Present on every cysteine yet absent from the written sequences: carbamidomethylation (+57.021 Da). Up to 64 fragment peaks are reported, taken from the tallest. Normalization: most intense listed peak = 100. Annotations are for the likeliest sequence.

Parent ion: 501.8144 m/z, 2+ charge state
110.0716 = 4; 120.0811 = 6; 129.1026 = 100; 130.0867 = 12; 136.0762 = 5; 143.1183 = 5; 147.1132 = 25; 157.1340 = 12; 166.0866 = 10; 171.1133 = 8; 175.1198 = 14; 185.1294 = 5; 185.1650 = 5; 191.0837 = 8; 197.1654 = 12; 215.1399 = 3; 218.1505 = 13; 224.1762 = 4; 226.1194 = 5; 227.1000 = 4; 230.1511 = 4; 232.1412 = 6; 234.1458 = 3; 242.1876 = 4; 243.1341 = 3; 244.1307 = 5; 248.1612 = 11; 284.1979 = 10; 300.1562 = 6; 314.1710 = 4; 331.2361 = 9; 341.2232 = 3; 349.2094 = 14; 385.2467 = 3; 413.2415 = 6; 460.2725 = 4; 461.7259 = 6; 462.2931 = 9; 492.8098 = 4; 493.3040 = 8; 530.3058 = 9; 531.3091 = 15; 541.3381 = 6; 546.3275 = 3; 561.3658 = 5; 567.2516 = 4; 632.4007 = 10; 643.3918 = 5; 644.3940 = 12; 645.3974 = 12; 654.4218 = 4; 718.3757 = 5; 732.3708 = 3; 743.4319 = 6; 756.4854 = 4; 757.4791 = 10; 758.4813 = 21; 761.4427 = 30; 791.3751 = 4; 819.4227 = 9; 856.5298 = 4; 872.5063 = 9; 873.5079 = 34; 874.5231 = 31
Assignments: 147.11 -> y1, 248.16 -> y2, 349.21 -> y3, 462.29 -> y4, 561.37 -> y5, 632.40 -> y6, 761.44 -> y7, 874.52 -> y8, 242.19 -> b2, 541.34 -> b5, 654.42 -> b6, 129.10 -> y1-H2O, 130.09 -> y1-NH3, 230.15 -> y2-H2O, 743.43 -> y7-H2O, 224.18 -> b2-H2O, 492.81 -> prec-H2O²⁺, 493.30 -> prec-NH3²⁺, 284.20 -> int(AVL), 300.16 -> int(EAV), 314.17 -> int(LEA), 385.25 -> int(AVLT), 413.24 -> int(LEAV)
Peptide: KLEAVLTTK
Certainty: very high
Formula: C45H83N11O14 | Theoretical neutral mass: 1001.6121 Da | Mass error: +2.1 ppm | Explained intensity: 49% | Bonds covered: 8 of 8 | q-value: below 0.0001 | From protein: TOG domain-containing protein (A0A8R2M1S6) | Protein positions: 487-495 | Residues whose order the peaks leave open: none

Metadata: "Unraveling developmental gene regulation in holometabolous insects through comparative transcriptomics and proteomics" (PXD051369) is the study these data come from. Species sampled: Bombyx mori. The sample: material: whole animal; time: pupa, day 3 post-pupation; stage: pupa. Digest: trypsin. The instrument was Orbitrap Exploris 480, and the fragmentation method was HCD.